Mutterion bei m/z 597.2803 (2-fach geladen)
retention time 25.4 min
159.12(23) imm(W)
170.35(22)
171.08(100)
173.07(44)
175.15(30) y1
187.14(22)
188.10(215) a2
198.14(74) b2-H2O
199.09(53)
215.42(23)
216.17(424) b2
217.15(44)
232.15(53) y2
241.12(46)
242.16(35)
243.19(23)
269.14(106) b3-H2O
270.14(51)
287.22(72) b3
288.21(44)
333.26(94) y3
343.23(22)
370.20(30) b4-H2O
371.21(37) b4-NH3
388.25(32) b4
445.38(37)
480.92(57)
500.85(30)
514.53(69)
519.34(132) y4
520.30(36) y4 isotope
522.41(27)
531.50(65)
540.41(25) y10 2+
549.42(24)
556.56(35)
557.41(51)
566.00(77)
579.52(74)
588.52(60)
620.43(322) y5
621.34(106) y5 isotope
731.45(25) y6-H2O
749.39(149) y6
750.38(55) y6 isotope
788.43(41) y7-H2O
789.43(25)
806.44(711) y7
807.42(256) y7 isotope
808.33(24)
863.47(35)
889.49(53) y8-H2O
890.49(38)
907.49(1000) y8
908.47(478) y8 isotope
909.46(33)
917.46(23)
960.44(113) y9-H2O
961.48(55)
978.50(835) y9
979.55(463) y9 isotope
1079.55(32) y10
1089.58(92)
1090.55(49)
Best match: NTATGETWTGR - secure, 99%
Modifications: none; Calculated monoisotopic mass: 1192.5473 Da; Mass error: -1.0 ppm; Intensity explained: 80%; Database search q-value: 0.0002; Measured neutral mass: 1192.546 Da

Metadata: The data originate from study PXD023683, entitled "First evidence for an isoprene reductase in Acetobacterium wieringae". Peptides were produced with trypsin as the protease. Peptides were fragmented with HCD and the spectra were recorded on Orbitrap Fusion Lumos. The fragment scans are low resolution (about ±0.5 m/z).